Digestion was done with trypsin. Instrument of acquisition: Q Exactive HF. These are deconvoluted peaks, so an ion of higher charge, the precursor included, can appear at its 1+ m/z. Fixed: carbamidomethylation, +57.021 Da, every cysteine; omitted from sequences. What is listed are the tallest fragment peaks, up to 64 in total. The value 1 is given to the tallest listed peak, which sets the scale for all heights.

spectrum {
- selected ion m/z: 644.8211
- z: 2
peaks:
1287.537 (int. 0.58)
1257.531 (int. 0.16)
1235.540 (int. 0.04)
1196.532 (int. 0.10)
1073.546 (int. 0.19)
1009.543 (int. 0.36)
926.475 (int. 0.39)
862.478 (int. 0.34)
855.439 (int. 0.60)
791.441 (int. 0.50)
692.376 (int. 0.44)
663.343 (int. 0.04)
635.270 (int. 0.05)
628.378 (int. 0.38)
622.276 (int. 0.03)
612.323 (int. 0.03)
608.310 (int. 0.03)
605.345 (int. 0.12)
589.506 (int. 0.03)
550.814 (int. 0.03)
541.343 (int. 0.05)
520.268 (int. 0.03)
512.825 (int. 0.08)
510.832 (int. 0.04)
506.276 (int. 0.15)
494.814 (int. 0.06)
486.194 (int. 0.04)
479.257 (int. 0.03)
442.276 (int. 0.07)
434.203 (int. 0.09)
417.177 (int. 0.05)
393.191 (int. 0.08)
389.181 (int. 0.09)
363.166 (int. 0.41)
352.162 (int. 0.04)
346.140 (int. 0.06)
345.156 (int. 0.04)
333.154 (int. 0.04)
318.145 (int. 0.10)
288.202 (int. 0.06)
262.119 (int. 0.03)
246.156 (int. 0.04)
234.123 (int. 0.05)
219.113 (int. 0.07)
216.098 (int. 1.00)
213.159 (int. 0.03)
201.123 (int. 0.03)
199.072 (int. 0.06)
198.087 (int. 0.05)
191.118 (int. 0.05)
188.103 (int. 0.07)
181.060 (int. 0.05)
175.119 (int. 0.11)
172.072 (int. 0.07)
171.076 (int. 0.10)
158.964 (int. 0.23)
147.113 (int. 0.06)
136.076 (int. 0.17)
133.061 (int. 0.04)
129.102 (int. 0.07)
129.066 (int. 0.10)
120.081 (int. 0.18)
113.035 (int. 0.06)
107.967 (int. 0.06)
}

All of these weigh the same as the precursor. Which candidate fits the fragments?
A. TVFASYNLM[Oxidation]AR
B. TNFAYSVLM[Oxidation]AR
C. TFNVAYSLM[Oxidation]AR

TNFAYSVLM[Oxidation]AR, labeled B. Matched b and y ion counts: 5 for A, 12 for B and 6 for C.

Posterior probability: 99%
Interpreted peaks: 120.081: immonium F | 136.076: immonium Y | 175.119: y(1) | 188.103: a(2) | 191.118: FA-CO internal | 198.087: b(2)-H2O | 199.072: b(2)-NH3 | 213.159: VL internal | 216.098: b(2) | 219.113: FA internal | 234.123: NF-CO internal | 246.156: y(2) | 262.119: NF internal | 333.154: NFA internal | 345.156: b(3)-H2O | 346.140: b(3)-NH3 | 363.166: b(3) | 393.191: y(3) | 417.177: b(4)-NH3 | 434.203: b(4) | 442.276: y(4)-CH4SO | 506.276: y(4) | 541.343: y(5)-CH4SO | 605.345: y(5) | 628.378: y(6)-CH4SO | 692.376: y(6) | 791.441: y(7)-CH4SO | 855.439: y(7) | 862.478: y(8)-CH4SO | 926.475: y(8) | 1009.543: y(9)-CH4SO | 1073.546: y(9)